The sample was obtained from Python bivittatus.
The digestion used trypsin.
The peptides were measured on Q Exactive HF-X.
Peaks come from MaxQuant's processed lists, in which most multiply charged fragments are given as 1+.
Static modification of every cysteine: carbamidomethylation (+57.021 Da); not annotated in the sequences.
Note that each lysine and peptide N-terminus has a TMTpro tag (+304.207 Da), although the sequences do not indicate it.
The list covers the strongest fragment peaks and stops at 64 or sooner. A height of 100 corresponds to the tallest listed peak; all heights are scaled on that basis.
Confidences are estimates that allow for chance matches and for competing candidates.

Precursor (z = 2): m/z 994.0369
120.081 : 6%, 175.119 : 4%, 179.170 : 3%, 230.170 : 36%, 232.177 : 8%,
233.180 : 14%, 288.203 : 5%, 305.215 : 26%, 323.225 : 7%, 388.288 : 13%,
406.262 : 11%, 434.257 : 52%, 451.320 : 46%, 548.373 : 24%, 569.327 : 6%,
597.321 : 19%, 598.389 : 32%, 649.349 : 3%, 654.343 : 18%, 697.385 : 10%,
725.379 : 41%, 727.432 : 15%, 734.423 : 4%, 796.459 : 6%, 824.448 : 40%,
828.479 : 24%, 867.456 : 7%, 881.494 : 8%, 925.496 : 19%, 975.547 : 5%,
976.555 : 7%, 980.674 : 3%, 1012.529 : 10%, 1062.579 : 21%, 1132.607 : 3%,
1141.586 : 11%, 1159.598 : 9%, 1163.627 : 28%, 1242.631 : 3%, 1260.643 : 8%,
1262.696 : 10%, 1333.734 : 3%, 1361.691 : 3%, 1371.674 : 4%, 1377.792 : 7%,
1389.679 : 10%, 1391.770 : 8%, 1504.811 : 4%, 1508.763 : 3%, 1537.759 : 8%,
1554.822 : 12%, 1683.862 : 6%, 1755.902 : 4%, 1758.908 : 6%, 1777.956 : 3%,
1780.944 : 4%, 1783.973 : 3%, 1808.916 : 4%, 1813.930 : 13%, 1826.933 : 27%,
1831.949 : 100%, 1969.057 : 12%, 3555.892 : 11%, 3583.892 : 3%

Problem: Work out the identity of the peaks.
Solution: [(451.32, "y1"), (598.39, "y2"), (727.43, "y3"), (828.48, "y4"), (975.55, "y5"), (1062.58, "y6"), (1163.63, "y7"), (1262.70, "y8"), (1333.73, "y9"), (434.26, "b1"), (597.32, "b2"), (654.34, "b3"), (725.38, "b4"), (824.45, "b5"), (925.50, "b6"), (1012.53, "b7"), (1159.60, "b8"), (1260.64, "b9"), (1389.68, "b10"), (1141.59, "b8-H2O"), (1242.63, "b9-H2O"), (1371.67, "b10-H2O"), (406.26, "a1"), (569.33, "a2"), (697.39, "a4"), (796.46, "a5"), (1361.69, "a10"), (120.08, "Imm-F"), (305.22, "cleaved tag")]

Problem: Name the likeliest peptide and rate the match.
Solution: EYGAVTSFTEFK - 0.99

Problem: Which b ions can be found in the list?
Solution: b1, b2, b3, b4, b5, b6, b7, b8, b9 and b10.